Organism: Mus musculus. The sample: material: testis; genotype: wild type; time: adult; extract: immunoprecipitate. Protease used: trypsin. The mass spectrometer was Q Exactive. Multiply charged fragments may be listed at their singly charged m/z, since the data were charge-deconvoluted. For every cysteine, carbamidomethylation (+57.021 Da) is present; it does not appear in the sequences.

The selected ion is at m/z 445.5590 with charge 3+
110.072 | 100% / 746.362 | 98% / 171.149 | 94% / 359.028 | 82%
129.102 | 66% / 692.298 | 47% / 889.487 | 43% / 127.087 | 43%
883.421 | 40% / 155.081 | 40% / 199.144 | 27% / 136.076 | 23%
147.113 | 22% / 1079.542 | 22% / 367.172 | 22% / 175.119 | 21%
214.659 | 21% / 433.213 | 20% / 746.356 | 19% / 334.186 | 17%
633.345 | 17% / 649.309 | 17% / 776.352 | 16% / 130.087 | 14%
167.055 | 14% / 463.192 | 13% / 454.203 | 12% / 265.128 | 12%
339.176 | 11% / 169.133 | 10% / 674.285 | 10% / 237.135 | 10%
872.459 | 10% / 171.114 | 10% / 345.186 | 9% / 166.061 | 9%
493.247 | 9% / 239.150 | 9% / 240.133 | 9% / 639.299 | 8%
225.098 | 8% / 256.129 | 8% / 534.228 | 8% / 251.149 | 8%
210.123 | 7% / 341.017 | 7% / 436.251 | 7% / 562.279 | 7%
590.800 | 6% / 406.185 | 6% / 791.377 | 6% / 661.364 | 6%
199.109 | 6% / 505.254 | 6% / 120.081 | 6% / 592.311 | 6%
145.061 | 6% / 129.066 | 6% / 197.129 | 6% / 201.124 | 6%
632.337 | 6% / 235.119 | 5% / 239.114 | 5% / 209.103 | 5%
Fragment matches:
  175.12 y1 +R
  562.28 y4 +QCV
  649.31 y5 +S
  746.36 y6 +P
  883.42 y7 +H
  1079.54 y9 +PV
  590.80 y10 2+ +T
  155.08 b2 +GP
  256.13 b3 +T
  433.21 y7-H2O 2+
  127.09 a2
  334.19 int. PVH
  110.07 H immonium
Potential peptides: {"GPTPVHPSQCVR": 0.99}
Mods: only the fixed ones | Formula: C56H91N19O17S | Calculated monoisotopic mass: 1333.6561 Da | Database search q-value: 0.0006 | Observed mass: 1333.655 Da | Order not fixed by the main ion series: G1-P2, P4-V5, Q9-V11